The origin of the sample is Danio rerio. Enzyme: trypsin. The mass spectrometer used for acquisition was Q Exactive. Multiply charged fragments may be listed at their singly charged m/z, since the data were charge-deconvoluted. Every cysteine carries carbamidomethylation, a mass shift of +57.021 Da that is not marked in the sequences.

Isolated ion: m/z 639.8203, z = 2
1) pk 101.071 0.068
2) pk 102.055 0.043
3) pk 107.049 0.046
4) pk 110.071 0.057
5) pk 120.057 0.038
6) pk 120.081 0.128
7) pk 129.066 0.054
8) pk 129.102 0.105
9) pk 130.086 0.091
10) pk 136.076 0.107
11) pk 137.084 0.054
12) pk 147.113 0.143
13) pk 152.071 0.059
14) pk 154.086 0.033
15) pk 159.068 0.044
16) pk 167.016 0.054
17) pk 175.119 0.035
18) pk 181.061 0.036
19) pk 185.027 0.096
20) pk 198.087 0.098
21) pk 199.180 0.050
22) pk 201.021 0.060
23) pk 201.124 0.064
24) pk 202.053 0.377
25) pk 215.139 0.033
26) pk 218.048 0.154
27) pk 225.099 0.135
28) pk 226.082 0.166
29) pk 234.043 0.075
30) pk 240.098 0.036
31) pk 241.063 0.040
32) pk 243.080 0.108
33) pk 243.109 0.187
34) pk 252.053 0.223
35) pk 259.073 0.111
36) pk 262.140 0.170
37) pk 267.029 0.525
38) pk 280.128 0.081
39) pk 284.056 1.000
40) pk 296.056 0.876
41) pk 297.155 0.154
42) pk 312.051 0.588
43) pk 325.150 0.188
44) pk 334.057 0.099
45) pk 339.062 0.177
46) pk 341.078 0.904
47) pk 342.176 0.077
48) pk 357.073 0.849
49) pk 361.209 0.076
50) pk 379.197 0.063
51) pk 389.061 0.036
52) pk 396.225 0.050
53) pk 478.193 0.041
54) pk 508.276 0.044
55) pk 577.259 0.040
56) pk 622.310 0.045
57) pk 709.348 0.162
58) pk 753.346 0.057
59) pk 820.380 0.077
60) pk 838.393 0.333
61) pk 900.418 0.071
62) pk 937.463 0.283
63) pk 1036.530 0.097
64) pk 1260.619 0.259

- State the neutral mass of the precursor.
  Subtract 1.00728 from the m/z and multiply the result by 2: 1277.626 Da.

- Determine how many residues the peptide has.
  The peptide is 11 residues long.

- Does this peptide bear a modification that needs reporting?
  No.

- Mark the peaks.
  838.393 is y7, 937.463 is y8, 325.150 is b3-NH3, 243.109 is b2, 262.140 is y2, 226.082 is b2-NH3, 709.348 is y6, 147.113 is y1, 225.099 is b2-H2O, 120.081 is imm(F), 129.102 is y1-H2O, 1036.530 is y9, 130.086 is y1-NH3, 342.176 is b3, 820.380 is y7-H2O, 361.209 is y3, 900.418 is b8-H2O, 101.071 is a1, 753.346 is b7-H2O, 508.276 is y4, 102.055 is imm(E), 478.193 is ESNF internal

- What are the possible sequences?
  {"QNVVESNFVDK": "very high, 99%"}

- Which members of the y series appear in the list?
  y1, y2, y3, y4, y6, y7, y8 and y9.

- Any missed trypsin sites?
  No, none.

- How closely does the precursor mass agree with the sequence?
  The calculated m/z is 639.8199, so the error is +0.7 ppm.

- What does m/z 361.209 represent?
  m/z 361.209: y3, the last 3 residues (VDK), charge 1+.